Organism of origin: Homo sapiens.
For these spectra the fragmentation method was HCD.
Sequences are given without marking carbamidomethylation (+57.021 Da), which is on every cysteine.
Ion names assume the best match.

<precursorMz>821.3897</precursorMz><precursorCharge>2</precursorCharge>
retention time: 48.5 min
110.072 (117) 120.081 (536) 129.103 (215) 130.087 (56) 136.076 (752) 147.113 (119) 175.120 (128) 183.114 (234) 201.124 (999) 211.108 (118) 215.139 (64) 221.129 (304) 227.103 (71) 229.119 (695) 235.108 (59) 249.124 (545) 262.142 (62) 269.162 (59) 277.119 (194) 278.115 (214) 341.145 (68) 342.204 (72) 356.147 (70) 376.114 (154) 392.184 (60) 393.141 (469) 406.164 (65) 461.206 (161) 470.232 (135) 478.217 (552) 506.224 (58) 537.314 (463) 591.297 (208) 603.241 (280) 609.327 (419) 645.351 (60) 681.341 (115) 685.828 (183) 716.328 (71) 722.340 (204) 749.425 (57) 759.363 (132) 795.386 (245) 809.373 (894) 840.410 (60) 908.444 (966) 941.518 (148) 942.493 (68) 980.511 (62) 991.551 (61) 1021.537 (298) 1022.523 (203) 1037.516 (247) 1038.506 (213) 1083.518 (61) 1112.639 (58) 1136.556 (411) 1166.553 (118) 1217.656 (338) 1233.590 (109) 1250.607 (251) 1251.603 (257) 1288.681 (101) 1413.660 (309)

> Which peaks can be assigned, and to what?
* 147.113 = y1+ +K
* 262.142 = y2+ +D
* 478.217 = y4+ +SE
* 591.297 = y5+ +I
* 722.340 = y6+ +M
* 809.373 = y7+ +S
* 908.444 = y8+ +V
* 1021.537 = y9+ +I
* 1136.556 = y10+ +D
* 1250.607 = y11+ +N
* 1413.660 = y12+ +Y
* 229.119 = b2+ +EV
* 392.184 = b3+ +Y
* 506.224 = b4+ +N
* 1251.603 = b11+
* 129.103 = y1-H2O+
* 130.087 = y1-NH3+
* 211.108 = b2-H2O+
* 603.241 = b5-H2O+
* 716.328 = b6-H2O+
* 1233.590 = b11-H2O+
* 201.124 = a2+
* 278.115 = int YN
* 393.141 = int YND
* 461.206 = int MISE
* 136.076 = imm(Y)

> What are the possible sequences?
EVYNDIVSMISEDK [high, 99%]

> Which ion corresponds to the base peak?
m/z 201.124 corresponds to a2+, i.e. the first 2 residues (EV), charge 1+, minus CO.